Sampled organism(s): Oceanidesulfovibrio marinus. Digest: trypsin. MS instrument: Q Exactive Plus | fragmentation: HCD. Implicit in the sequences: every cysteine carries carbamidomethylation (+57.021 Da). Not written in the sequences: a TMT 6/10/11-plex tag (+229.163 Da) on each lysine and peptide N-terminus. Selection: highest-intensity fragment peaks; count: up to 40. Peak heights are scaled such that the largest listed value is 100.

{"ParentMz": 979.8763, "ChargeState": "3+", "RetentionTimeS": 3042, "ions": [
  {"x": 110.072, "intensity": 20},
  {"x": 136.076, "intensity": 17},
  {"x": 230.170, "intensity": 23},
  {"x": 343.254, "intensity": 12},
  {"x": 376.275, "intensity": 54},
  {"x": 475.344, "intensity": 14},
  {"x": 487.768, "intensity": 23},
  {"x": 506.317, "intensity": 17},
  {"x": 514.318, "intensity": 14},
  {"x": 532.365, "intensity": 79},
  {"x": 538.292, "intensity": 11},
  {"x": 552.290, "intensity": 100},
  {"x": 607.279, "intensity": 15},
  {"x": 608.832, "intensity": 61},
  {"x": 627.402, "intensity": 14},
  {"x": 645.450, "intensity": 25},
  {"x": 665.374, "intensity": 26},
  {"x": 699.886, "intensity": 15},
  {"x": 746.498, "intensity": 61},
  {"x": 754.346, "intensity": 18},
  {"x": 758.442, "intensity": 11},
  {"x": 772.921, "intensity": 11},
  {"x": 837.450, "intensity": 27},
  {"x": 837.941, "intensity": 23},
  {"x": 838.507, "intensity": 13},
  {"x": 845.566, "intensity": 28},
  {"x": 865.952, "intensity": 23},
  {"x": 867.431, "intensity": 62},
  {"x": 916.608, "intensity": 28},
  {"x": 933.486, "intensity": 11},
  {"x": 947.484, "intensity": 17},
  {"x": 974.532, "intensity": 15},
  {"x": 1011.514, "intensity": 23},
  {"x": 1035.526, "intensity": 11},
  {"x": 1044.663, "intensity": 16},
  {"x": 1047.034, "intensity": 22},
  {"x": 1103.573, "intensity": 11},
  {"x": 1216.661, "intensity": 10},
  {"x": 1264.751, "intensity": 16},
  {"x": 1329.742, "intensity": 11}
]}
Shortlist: {"LYPYAHEILSQEGYQAVTLGVK": "99%"}
Modifications: only the fixed ones
Chemical formula: C131[13C]8H215N29[15N]2O38
Matched intensity: 78%
Protein: Uncharacterized protein (E8L03_19445, A0ABX6NJX2)
Order not fixed by the main ion series: P3-H6, S10-Q11
Annotated peaks: 376.275 -> y1, 475.344 -> y2, 532.365 -> y3, 645.450 -> y4, 746.498 -> y5, 845.566 -> y6, 916.608 -> y7, 1044.663 -> y8, 1264.751 -> y10, 343.254 -> b1, 506.317 -> b2, 974.532 -> b6, 487.768 -> b6 2+, 1103.573 -> b7, 552.290 -> b7 2+, 1216.661 -> b8, 608.832 -> b8 2+, 1329.742 -> b9, 665.374 -> b9 2+, 772.921 -> b11 2+, 865.952 -> b13 2+, 947.484 -> b14 2+, 1011.514 -> b15 2+, 1047.034 -> b16 2+, 514.318 -> y8-NH3 2+, 699.886 -> b10-H2O 2+, 110.072 -> Imm-H, 136.076 -> Imm-Y, 230.170 -> intact tag